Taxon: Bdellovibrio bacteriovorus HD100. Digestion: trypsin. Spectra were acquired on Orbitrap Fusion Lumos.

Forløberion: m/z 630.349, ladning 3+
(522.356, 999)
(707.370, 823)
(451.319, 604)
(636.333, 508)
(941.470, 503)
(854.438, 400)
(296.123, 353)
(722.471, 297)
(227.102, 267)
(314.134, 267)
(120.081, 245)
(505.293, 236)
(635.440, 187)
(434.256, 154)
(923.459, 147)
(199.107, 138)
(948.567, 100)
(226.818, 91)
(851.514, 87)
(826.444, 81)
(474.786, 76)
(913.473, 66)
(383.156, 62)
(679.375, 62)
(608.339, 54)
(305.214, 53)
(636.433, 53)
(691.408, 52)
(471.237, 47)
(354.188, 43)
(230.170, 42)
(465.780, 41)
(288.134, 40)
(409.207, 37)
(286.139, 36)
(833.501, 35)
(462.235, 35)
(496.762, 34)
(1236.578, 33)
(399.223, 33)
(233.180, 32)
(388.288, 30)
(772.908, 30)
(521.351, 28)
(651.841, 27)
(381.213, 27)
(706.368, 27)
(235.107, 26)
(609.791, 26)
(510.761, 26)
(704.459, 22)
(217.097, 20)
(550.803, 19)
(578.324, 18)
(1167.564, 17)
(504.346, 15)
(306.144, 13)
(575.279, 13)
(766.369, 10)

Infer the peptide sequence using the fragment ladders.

The neutral mass of the precursor (m/z 630.349, 3+) is 1888.025 Da.

y ladder from the C-terminus, baseline water + proton = 19.018:
y1 451.319: +432.301 = K(+304.21)
y2 522.356: +71.037 = A
y3 635.440: +113.084 = L/I
y4 722.471: +87.031 = S
y5 851.514: +129.043 = E
y6 948.567: +97.053 = P
Step from the final y ion to the whole peptide (MH+): 940.47 = a gap (residues unknown)

The b ladder begins at 1.007 (a proton) and is read from the N-terminus:
b1 434.256: +433.249 = E with the terminal +304.21
b2 505.293: +71.037 = A
b3 636.333: +131.040 = M
b4 707.370: +71.037 = A
b5 854.438: +147.068 = F
b6 941.470: +87.032 = S
b8 1167.564: +226.094 = a gap, perhaps E + P

Matched to [TMTpro]-EAMAFSPESLAK[TMTpro], 1888.026 Da calc. Caveat: nothing in these steps tells L from I.

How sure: secure, 99%
Ions assigned:
m/z 120.081: Imm-F
m/z 199.107: int PE-CO
m/z 217.097: int FS-H2O
m/z 227.102: int PE
m/z 235.107: int FS
m/z 288.134: int AFS-H2O
m/z 296.123: int SPE-H2O
m/z 305.214: whole tag
m/z 306.144: int AFS
m/z 314.134: int SPE
m/z 434.256: b1+
m/z 451.319: y1+
m/z 465.780: y6-H2O++
m/z 474.786: y6++
m/z 504.346: y2-H2O+
m/z 505.293: b2+
m/z 522.356: y2+
m/z 608.339: a3+
m/z 635.440: y3+
m/z 636.333: b3+
m/z 679.375: a4+
m/z 704.459: y4-H2O+
m/z 707.370: b4+
m/z 722.471: y4+
m/z 826.444: a5+
m/z 833.501: y5-H2O+
m/z 851.514: y5+
m/z 854.438: b5+
m/z 913.473: a6+
m/z 923.459: b6-H2O+
m/z 941.470: b6+
m/z 948.567: y6+
m/z 1167.564: b8+
m/z 1236.578: b9-H2O+